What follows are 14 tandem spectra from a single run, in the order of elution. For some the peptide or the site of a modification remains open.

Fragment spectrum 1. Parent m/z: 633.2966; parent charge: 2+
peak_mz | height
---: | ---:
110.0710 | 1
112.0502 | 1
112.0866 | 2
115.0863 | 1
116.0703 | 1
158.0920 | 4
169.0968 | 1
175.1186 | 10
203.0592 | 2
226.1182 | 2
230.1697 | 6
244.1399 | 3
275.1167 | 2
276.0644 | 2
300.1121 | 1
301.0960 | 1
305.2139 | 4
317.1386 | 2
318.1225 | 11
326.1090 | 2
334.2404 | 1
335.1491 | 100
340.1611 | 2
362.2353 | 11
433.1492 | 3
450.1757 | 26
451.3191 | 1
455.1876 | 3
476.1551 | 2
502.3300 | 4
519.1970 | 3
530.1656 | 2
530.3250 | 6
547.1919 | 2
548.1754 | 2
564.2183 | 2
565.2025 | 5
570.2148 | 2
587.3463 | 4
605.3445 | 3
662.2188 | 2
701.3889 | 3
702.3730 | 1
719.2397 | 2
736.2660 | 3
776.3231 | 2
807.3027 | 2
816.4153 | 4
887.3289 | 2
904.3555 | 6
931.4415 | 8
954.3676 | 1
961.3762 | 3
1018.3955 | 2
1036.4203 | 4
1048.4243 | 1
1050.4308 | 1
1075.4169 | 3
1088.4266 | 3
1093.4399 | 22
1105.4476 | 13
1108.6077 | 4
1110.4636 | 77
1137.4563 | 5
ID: (tmtpro)-GPAGNN(deam)DC(cam)R
Probability: 0.95
Peak assignments: 175.1186: y1 | 335.1491: y2 | 450.1757: y3 | 565.2025: y4 | 736.2660: y6 | 807.3027: y7 | 904.3555: y8 | 362.2353: b1 | 530.3250: b3 | 587.3463: b4 | 701.3889: b5 | 816.4153: b6 | 931.4415: b7 | 158.0920: y1-NH3 | 317.1386: y2-H2O | 318.1225: y2-NH3 | 433.1492: y3-NH3 | 547.1919: y4-H2O | 548.1754: y4-NH3 | 662.2188: y5-NH3 | 719.2397: y6-NH3 | 887.3289: y8-NH3 | 334.2404: a1 | 502.3300: a3 | 169.0968: internal-PA | 226.1182: internal-PAG | 276.0644: internal-DC(cam) | 340.1611: internal-PAGN | 455.1876: internal-PAGNN(deam) | 570.2148: internal-PAGNN(deam)D | 112.0866: imm. R-NH3 | 305.2139: cleaved tag

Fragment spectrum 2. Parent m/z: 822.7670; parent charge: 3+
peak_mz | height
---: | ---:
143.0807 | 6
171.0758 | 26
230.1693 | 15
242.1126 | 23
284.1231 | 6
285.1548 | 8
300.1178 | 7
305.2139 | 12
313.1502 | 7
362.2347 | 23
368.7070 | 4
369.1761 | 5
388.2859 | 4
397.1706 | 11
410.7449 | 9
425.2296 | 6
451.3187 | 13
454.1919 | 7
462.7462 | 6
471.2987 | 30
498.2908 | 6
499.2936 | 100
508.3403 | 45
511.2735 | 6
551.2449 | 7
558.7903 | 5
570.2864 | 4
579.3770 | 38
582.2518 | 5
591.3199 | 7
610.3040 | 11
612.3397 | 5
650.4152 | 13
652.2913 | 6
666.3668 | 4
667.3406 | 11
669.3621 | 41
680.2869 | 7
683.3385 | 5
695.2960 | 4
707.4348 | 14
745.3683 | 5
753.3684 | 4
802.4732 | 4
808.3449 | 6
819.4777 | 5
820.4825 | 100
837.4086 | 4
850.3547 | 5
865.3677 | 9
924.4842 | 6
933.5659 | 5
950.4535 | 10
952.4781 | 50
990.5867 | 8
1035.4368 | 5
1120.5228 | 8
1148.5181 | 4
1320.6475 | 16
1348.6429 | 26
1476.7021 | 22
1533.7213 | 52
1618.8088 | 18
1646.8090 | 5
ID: (tmtpro)-GHP(ox)GP(ox)P(ox)GPP(ox)GEQGLP(ox)GAAGK(tmtpro)
Probability: 0.70
Peak assignments: 451.3187: y1 | 508.3403: y2 | 579.3770: y3 | 650.4152: y4 | 707.4348: y5 | 820.4825: y6 | 410.7449: y6++ | 933.5659: y7 | 990.5867: y8 | 362.2347: b1 | 499.2936: b2 | 612.3397: b3 | 669.3621: b4 | 952.4781: b7 | 610.3040: b10++ | 1348.6429: b11 | 1476.7021: b12 | 1533.7213: b13 | 1646.8090: b14 | 471.2987: a2 | 924.4842: a7 | 1320.6475: a11 | 1618.8088: a14 | 143.0807: internal-AA | 171.0758: internal-P(ox)G | 242.1126: internal-P(ox)GA | 284.1231: internal-P(ox)GP(ox) | 300.1178: internal-P(ox)GE | 313.1502: internal-P(ox)GAA | 397.1706: internal-P(ox)GP(ox)P(ox) | 454.1919: internal-P(ox)GP(ox)P(ox)G | 551.2449: internal-P(ox)GP(ox)P(ox)GP | 582.2518: internal-PP(ox)GEQG | 305.2139: cleaved tag

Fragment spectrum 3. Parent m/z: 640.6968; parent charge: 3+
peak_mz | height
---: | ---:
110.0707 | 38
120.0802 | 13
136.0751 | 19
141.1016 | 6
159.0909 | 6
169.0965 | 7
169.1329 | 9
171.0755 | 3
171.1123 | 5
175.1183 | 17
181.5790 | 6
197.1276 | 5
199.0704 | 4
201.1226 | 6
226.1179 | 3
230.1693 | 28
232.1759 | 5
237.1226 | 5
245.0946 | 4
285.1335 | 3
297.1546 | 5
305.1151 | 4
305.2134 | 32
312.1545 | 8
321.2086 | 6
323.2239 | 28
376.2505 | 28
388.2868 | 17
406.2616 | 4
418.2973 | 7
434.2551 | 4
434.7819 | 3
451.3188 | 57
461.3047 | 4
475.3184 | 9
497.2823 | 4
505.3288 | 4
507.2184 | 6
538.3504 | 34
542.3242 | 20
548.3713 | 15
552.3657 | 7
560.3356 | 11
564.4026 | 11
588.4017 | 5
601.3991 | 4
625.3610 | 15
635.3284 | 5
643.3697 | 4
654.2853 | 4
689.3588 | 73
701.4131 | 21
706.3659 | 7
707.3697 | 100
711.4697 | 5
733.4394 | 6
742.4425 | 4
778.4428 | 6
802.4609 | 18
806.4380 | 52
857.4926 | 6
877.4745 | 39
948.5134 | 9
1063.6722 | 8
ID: (tmtpro)-APSM(ox)VAAAVTYSK(tmtpro)
Probability: 0.99
Peak assignments: 451.3188: y1 | 538.3504: y2 | 701.4131: y3 | 802.4609: y4 | 376.2505: b1 | 560.3356: b3 | 707.3697: b4 | 806.4380: b5 | 877.4745: b6 | 948.5134: b7 | 542.3242: b3-H2O | 643.3697: b4-CH4SO | 689.3588: b4-H2O | 742.4425: b5-CH4SO | 778.4428: a5 | 171.1123: internal-VA | 201.1226: internal-VT | 136.0751: imm. Y | 305.2134: cleaved tag

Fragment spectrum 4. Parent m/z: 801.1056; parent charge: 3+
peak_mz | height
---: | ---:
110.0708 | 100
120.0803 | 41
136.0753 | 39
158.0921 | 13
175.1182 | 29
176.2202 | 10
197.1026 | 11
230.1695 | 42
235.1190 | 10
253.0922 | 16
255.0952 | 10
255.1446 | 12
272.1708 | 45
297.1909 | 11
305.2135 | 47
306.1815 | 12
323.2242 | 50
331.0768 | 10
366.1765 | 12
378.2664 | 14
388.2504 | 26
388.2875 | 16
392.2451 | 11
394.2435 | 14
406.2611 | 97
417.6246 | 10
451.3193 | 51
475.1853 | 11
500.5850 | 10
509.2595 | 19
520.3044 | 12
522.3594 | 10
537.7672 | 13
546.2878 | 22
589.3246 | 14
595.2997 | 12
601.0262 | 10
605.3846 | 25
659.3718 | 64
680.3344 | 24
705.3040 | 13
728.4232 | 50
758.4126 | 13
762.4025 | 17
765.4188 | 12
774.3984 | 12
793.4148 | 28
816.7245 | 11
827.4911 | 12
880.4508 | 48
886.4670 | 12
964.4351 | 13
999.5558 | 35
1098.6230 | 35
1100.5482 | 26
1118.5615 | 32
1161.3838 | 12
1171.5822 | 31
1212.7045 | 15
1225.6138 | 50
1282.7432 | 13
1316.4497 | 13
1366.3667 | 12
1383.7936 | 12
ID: (tmtpro)-SQC(cam)ISHTALVLQGSLTQPR selected as M+1
Probability: 0.99
Peak assignments: 175.1182: y1 | 272.1708: y2 | 758.4126: y7 | 886.4670: y8 | 999.5558: y9 | 1098.6230: y10 | 1282.7432: y12 | 1383.7936: y13 | 392.2451: b1 | 520.3044: b2 | 680.3344: b3 | 793.4148: b4 | 880.4508: b5 | 509.2595: b6++ | 1118.5615: b7 | 595.2997: b8++ | 158.0921: y1-NH3 | 255.1446: y2-NH3 | 1100.5482: b7-H2O | 1171.5822: b8-H2O | 765.4188: a4 | 110.0708: imm. H | 305.2135: cleaved tag

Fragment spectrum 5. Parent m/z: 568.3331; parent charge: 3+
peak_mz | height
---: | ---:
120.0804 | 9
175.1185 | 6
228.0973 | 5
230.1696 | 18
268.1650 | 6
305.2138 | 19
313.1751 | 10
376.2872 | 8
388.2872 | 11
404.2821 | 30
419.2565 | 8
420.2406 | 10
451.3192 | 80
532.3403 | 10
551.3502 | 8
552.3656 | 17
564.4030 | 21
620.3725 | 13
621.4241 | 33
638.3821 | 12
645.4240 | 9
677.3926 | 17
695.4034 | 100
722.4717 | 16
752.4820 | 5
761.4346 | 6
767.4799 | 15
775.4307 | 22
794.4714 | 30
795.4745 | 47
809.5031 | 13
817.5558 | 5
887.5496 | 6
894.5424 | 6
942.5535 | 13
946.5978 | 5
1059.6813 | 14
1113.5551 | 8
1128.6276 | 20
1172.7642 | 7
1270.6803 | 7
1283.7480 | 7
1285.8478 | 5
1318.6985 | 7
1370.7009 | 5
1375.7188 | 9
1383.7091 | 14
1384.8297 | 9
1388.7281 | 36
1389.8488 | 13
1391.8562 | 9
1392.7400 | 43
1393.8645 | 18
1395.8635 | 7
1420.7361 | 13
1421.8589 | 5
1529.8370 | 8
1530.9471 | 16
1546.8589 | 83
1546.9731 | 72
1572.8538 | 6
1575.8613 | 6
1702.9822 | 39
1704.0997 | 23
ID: no reliable match

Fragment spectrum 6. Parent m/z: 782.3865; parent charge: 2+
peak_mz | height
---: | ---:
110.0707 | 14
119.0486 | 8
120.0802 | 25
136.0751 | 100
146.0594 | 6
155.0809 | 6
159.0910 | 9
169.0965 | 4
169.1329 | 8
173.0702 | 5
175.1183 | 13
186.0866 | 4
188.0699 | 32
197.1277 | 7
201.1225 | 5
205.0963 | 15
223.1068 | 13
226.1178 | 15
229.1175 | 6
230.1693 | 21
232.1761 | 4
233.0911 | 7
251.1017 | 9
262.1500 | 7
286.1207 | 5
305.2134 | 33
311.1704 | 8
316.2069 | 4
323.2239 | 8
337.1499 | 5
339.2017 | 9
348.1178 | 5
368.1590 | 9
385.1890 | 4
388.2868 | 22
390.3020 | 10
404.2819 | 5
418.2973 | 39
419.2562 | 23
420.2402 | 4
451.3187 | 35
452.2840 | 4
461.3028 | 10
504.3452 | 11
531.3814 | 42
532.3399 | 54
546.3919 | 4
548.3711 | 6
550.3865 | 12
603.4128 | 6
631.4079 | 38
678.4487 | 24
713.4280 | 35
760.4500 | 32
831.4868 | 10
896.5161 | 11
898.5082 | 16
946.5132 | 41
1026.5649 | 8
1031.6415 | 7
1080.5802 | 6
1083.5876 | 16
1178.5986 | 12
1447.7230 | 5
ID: (tmtpro)-NLVEADYSYW
Probability: 0.99
Peptide ends: one end was not made by the enzyme
Peak assignments: 205.0963: y1 | 368.1590: y2 | 419.2562: b1 | 532.3399: b2 | 631.4079: b3 | 760.4500: b4 | 831.4868: b5 | 946.5132: b6 | 1178.5986: b8-H2O | 504.3452: a2 | 603.4128: a3 | 136.0751: imm. Y | 159.0910: imm. W | 305.2134: cleaved tag

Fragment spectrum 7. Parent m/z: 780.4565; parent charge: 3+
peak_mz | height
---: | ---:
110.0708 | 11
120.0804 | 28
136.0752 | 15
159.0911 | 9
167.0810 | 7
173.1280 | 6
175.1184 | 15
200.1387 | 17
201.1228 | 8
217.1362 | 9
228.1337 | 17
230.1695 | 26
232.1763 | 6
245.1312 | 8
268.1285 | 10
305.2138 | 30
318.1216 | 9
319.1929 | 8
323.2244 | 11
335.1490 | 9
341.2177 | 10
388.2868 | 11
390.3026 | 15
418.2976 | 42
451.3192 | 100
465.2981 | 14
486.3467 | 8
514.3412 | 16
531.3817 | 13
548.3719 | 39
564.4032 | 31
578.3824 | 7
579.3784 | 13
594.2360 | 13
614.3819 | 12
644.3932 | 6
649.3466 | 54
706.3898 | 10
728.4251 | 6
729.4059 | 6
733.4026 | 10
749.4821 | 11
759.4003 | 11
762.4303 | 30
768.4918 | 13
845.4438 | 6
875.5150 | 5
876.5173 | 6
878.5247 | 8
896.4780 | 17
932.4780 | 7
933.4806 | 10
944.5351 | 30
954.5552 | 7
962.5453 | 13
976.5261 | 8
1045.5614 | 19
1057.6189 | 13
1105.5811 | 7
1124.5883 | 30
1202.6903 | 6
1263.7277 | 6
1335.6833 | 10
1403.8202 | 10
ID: (tmtpro)-SAADLLSLPSTVEGLQK(tmtpro) selected as M+2
Probability: 0.99
Peak assignments: 451.3192: y1 | 579.3784: y2 | 749.4821: y4 | 878.5247: y5 | 649.3466: b4 | 762.4303: b5 | 875.5150: b6 | 962.5453: b7 | 944.5351: b7-H2O | 1057.6189: b8-H2O | 305.2138: cleaved tag | 876.5173: b6 iso1

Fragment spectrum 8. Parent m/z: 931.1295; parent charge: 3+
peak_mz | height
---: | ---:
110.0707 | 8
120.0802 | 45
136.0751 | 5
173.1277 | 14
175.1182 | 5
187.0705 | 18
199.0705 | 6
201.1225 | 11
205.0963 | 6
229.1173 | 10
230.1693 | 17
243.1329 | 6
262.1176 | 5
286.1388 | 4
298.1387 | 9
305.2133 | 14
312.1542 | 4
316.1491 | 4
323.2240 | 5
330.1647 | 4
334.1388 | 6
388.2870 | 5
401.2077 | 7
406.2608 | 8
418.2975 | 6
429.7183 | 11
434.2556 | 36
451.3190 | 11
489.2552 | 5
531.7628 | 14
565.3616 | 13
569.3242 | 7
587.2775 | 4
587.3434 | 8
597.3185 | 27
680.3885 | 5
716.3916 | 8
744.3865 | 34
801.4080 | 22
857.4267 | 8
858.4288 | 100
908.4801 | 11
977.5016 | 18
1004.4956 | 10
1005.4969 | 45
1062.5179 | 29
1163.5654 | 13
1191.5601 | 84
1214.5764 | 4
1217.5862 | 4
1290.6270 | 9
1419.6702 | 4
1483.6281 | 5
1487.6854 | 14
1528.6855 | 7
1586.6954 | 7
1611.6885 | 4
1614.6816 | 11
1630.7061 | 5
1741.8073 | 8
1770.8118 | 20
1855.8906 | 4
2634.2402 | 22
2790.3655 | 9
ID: (tmtpro)-EYFGGFGEVESIELPMDNK(tmtpro) + a sodium ion in place of a proton (+21.982 Da) (site open)
Probability: 0.90
Peak assignments: 451.3190: y1 | 565.3616: y2 | 680.3885: y3 | 908.4801: y5 | 434.2556: b1 | 597.3185: b2 | 744.3865: b3 | 801.4080: b4 | 858.4288: b5 | 1005.4969: b6 | 1062.5179: b7 | 1191.5601: b8 | 1290.6270: b9 | 1419.6702: b10 | 1770.8118: b13 | 406.2608: a1 | 569.3242: a2 | 716.3916: a3 | 977.5016: a6 | 1163.5654: a8 | 173.1277: internal-SI-CO | 187.0705: internal-GE | 201.1225: internal-SI | 205.0963: internal-FG | 229.1173: internal-EV | 262.1176: internal-FGG | 286.1388: internal-GEV | 298.1387: internal-VES-H2O | 312.1542: internal-ESI-H2O | 316.1491: internal-VES | 330.1647: internal-ESI | 334.1388: internal-FGE | 120.0802: imm. F | 136.0751: imm. Y | 305.2133: cleaved tag

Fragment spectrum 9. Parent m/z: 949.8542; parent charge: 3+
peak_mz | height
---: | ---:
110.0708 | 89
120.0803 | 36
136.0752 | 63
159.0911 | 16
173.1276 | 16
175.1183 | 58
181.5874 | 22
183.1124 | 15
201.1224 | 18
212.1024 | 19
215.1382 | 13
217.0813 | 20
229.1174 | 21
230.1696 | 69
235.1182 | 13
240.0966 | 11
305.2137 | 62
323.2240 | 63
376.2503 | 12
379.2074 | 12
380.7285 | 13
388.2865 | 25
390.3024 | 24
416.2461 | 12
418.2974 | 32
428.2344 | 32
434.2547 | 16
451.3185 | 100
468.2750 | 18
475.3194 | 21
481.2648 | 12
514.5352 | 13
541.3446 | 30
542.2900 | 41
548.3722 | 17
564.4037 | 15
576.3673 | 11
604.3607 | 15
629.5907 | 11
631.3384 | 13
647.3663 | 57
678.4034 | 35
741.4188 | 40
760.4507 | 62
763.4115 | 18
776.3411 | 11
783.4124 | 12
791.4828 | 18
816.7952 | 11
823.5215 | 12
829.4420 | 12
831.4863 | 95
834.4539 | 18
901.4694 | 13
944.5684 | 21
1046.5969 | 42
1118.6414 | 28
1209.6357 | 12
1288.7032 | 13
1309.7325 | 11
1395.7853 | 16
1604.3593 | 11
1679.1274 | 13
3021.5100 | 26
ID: (tmtpro)-LDNLAIDTQYYLAQQIHPVVAR selected as M+2
Probability: 0.85
Alternative assignments: (tmtpro)-LDNLAIDTQYYLAQQ(deam)IHPVVAR selected as M+1, 0.05
Peak assignments (first sequence): 175.1183: y1 | 541.3446: y5 | 678.4034: y6 | 791.4828: y7 | 1118.6414: y10 | 418.2974: b1 | 647.3663: b3 | 760.4507: b4 | 831.4863: b5 | 944.5684: b6 | 1288.7032: b9 | 390.3024: a1 | 379.2074: internal-QIH | 110.0708: imm. H | 136.0752: imm. Y | 305.2137: cleaved tag

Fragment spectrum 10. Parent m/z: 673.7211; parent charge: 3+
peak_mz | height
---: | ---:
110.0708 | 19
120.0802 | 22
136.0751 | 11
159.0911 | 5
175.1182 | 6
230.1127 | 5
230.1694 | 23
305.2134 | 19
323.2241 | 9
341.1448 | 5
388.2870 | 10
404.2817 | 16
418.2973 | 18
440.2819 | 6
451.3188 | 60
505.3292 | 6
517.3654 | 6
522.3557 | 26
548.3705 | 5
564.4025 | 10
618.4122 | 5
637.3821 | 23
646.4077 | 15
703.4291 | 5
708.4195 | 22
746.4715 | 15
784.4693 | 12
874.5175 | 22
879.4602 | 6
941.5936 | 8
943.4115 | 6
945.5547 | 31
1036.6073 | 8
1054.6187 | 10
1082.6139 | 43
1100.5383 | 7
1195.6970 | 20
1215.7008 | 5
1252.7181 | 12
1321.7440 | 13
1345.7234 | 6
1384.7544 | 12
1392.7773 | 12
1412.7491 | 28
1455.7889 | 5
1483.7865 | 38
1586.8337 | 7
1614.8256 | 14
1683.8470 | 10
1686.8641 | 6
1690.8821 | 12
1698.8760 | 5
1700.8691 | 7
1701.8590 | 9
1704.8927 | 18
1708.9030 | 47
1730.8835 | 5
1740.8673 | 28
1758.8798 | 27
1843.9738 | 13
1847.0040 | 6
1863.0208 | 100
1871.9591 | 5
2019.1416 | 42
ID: (tmtpro)-VDELTTDLEILK(tmtpro) and a sodium ion in place of a proton (+21.982 Da), position not fixed by the fragments
Probability: 0.40
Peak assignments: 451.3188: y1 | 564.4025: y2 | 941.5936: y5 | 404.2817: b1 | 2019.1416: precursor | 305.2134: cleaved tag

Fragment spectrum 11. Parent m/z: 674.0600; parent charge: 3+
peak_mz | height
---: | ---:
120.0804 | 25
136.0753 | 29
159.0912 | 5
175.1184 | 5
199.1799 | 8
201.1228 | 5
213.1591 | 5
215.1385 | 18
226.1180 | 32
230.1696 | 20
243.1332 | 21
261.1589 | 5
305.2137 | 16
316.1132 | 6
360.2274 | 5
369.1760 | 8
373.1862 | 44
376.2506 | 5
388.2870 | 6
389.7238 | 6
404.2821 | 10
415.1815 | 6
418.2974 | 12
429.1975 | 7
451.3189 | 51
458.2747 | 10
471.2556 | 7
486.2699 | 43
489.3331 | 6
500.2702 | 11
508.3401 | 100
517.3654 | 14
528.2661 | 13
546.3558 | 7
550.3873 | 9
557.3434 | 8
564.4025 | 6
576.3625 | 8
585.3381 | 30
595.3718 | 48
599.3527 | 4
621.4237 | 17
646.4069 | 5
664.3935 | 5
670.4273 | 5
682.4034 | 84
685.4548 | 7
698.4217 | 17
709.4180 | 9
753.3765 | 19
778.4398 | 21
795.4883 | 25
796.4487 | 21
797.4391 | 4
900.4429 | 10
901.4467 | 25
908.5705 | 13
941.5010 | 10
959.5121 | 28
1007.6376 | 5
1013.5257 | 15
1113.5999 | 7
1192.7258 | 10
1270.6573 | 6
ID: IEEGVPQFLVLISSGK(tmtpro)
Probability: 0.99
Peak assignments: 451.3189: y1 | 508.3401: y2 | 595.3718: y3 | 682.4034: y4 | 795.4883: y5 | 908.5705: y6 | 1007.6376: y7 | 698.4217: y10++ | 243.1332: b2 | 429.1975: b4 | 528.2661: b5 | 753.3765: b7 | 900.4429: b8 | 1013.5257: b9 | 664.3935: y4-H2O | 215.1385: a2 | 500.2702: a5 | 201.1228: internal-IS | 213.1591: internal-LV | 226.1180: internal-PQ | 261.1589: internal-FL | 316.1132: internal-EEG | 360.2274: internal-FLV | 373.1862: internal-PQF | 415.1815: internal-EEGV | 486.2699: internal-PQFL | 585.3381: internal-PQFLV | 120.0804: imm. F | 305.2137: cleaved tag

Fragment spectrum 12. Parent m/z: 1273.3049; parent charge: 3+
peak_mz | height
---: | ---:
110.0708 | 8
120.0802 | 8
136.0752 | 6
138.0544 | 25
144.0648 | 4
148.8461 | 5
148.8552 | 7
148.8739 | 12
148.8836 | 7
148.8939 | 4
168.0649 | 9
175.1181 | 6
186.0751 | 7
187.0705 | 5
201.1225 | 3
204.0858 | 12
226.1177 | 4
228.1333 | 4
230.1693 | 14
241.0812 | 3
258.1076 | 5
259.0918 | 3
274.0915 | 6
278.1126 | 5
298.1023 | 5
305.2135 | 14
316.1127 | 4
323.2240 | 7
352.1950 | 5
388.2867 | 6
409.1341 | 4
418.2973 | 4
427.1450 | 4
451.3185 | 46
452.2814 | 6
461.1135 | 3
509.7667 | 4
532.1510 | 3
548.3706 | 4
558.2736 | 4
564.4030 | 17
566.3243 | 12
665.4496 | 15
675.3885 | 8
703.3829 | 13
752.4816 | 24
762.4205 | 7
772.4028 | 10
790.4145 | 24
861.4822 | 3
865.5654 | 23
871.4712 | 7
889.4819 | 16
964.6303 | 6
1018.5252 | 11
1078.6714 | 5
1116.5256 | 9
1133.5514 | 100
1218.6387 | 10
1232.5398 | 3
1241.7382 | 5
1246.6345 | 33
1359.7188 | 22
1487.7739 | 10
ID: (tmtpro)-FNHSVEDLLQEGEEADDDDIYNVLSTLK(tmtpro) selected as M+1
Probability: 0.99
Peak assignments: 451.3185: y1 | 564.4030: y2 | 665.4496: y3 | 752.4816: y4 | 865.5654: y5 | 964.6303: y6 | 1078.6714: y7 | 1241.7382: y8 | 452.2814: b1 | 566.3243: b2 | 703.3829: b3 | 352.1950: b3++ | 790.4145: b4 | 889.4819: b5 | 1018.5252: b6 | 509.7667: b6++ | 1133.5514: b7 | 1246.6345: b8 | 1359.7188: b9 | 1487.7739: b10 | 772.4028: b4-H2O | 871.4712: b5-H2O | 1116.5256: b7-NH3 | 558.2736: b7-H2O++ | 675.3885: a3 | 762.4205: a4 | 861.4822: a5 | 1218.6387: a8 | 187.0705: internal-EG | 201.1225: internal-LS | 241.0812: internal-EE-H2O | 258.1076: internal-QE | 259.0918: internal-EE | 278.1126: internal-YN | 298.1023: internal-EGE-H2O | 316.1127: internal-EGE | 461.1135: internal-DDDD | 110.0708: imm. H | 120.0802: imm. F | 136.0752: imm. Y | 305.2135: cleaved tag

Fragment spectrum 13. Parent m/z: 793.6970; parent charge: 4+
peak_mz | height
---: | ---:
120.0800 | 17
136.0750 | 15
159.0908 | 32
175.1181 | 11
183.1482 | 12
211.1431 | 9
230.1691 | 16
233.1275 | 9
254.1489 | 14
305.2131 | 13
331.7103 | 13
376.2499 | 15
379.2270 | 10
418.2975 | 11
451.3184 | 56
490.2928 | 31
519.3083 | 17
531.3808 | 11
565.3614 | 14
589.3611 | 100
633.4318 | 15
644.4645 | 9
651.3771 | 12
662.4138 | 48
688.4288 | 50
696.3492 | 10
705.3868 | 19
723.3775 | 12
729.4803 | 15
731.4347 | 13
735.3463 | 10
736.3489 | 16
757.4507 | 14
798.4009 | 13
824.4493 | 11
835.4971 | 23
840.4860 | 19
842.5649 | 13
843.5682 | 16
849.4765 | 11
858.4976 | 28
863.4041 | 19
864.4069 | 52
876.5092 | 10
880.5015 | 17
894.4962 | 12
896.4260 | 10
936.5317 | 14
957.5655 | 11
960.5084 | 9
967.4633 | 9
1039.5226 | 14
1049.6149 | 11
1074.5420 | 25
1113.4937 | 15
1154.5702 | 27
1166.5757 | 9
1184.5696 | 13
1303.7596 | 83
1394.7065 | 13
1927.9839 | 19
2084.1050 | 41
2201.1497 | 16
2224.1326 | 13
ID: (tmtpro)-ANVVSTVLPYFDLVNQNVPIPNK(tmtpro) with a sodium ion in place of a proton (+21.982 Da) (unlocalised)
Probability: 0.40
Peak assignments: 451.3184: y1 | 565.3614: y2 | 662.4138: y3 | 331.7103: y3++ | 2084.1050: y15 | 376.2499: b1 | 490.2928: b2 | 589.3611: b3 | 688.4288: b4 | 876.5092: b6 | 2201.1497: b17 | 757.4507: b5-H2O | 858.4976: b6-H2O | 957.5655: b7-H2O | 120.0800: imm. F | 136.0750: imm. Y | 305.2131: cleaved tag

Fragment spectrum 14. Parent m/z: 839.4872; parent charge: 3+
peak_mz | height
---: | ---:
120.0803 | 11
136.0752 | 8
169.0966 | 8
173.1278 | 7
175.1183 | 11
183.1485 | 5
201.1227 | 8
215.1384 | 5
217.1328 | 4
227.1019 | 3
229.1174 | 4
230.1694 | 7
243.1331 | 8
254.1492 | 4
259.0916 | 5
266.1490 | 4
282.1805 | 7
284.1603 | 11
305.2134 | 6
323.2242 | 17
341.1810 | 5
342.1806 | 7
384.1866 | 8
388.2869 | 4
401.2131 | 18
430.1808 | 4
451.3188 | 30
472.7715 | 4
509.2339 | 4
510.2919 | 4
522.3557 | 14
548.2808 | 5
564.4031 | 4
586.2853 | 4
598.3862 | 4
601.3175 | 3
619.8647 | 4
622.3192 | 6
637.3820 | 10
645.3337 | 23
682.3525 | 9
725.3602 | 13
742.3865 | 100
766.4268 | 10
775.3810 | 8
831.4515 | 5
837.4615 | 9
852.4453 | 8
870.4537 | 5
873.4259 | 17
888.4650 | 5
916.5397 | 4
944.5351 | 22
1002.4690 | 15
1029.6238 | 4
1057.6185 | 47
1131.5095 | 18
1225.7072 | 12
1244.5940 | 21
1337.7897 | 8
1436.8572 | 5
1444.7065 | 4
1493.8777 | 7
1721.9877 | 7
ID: (tmtpro)-Q(-nh3)LSQSLLPAIVELAEDAK(tmtpro)
Probability: 0.35
Alternative assignments: (tmtpro)-QLSQ(-nh3)SLLPAIVELAEDAK(tmtpro), 0.35
Peak assignments (first sequence): 451.3188: y1 | 522.3557: y2 | 637.3820: y3 | 766.4268: y4 | 837.4615: y5 | 831.4515: b5 | 944.5351: b6 | 1057.6185: b7 | 1225.7072: b9 | 916.5397: a6 | 1029.6238: a7 | 282.1805: internal-LPA | 510.2919: internal-PAIVE | 305.2134: cleaved tag

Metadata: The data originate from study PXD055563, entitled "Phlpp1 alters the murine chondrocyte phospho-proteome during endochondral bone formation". Organism: Mus musculus. Experimental condition: material: chondrocytes; extract: total protein (unenriched); fraction: 11. Peptides were produced with trypsin as the protease. The mass spectrometer was Orbitrap Fusion Lumos.